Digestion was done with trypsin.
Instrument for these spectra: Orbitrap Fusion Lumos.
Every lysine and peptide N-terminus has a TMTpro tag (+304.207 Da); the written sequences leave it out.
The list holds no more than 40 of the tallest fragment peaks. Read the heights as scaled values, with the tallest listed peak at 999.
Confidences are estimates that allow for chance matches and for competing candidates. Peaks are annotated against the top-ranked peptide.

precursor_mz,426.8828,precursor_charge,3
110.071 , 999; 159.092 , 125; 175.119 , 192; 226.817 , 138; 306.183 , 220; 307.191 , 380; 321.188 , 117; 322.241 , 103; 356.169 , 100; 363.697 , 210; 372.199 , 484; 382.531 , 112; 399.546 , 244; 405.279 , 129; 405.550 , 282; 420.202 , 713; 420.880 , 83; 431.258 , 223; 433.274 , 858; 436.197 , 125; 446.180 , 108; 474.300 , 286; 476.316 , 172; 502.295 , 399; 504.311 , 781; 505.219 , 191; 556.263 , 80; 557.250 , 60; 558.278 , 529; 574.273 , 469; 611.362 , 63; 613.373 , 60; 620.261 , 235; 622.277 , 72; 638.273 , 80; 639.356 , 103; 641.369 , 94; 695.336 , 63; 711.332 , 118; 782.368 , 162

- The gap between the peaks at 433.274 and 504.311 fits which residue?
  The spacing of 71.037 matches alanine (A), whose residue mass is 71.037.

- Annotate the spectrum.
  110.071 [immonium H], 159.092 [immonium W], 175.119 [y1], 321.188 [b3^2], 405.279 [a1], 420.202 [y3], 420.880 [prec-H2O^3], 433.274 [b1], 476.316 [a2], 504.311 [b2], 613.373 [a3], 620.261 [y4-H2O], 638.273 [y4], 641.369 [b3]

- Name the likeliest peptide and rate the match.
  QAHW[+31.9898]NMR, 0.90